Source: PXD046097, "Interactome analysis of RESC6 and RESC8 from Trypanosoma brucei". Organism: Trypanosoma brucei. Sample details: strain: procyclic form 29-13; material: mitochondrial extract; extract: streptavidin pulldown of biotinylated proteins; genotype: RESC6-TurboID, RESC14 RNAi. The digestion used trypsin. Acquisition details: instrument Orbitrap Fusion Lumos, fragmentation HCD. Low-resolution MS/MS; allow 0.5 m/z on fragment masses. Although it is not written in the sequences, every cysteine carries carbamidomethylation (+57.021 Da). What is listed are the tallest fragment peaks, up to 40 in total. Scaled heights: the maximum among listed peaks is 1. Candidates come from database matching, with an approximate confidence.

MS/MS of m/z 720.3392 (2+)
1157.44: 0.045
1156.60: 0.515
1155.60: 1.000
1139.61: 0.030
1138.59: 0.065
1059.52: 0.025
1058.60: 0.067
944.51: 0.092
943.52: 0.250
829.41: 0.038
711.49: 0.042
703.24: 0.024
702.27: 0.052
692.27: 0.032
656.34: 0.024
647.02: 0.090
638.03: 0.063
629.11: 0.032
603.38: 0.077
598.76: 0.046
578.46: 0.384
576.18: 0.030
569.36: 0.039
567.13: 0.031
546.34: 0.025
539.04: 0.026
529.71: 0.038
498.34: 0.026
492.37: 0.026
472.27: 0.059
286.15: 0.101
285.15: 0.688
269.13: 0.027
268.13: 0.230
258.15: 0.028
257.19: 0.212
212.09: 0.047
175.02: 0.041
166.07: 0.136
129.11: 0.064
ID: FHPDGGPEGNKER [confident]
Modified residues: none
Error: +3.4 ppm
Intensity explained: 81%
Cleavages seen: 7 of 12
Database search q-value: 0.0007
Protein: Chaperone protein DNAJ, putative (Tb08.10K10.810, Q57YQ8)
Protein's organism: Trypanosoma brucei
Neutral mass: 1438.664 Da
Ions assigned:
1157.44: 0.045 ?
1156.60: 0.515 y(11) isotope
1155.60: 1.000 y(11)
1139.61: 0.030 y(11)-NH3 isotope
1138.59: 0.065 y(11)-NH3
1059.52: 0.025 y(10) isotope
1058.60: 0.067 y(10)
944.51: 0.092 y(9) isotope
943.52: 0.250 y(9)
829.41: 0.038 y(7)
711.49: 0.042 prec-H2O 2+
703.24: 0.024 ?
702.27: 0.052 ?
692.27: 0.032 ?
656.34: 0.024 ?
647.02: 0.090 y(12) 2+
638.03: 0.063 ?
629.11: 0.032 ?
603.38: 0.077 y(5)
598.76: 0.046 ?
578.46: 0.384 y(11) 2+
576.18: 0.030 ?
569.36: 0.039 ?
567.13: 0.031 ?
546.34: 0.025 y(4)
539.04: 0.026 ?
529.71: 0.038 y(10) 2+
498.34: 0.026 ?
492.37: 0.026 ?
472.27: 0.059 y(9) 2+
286.15: 0.101 ?
285.15: 0.688 b(2)
269.13: 0.027 ?
268.13: 0.230 b(2)-NH3
258.15: 0.028 ?
257.19: 0.212 a(2)
212.09: 0.047 ?
175.02: 0.041 ?
166.07: 0.136 ?
129.11: 0.064 ?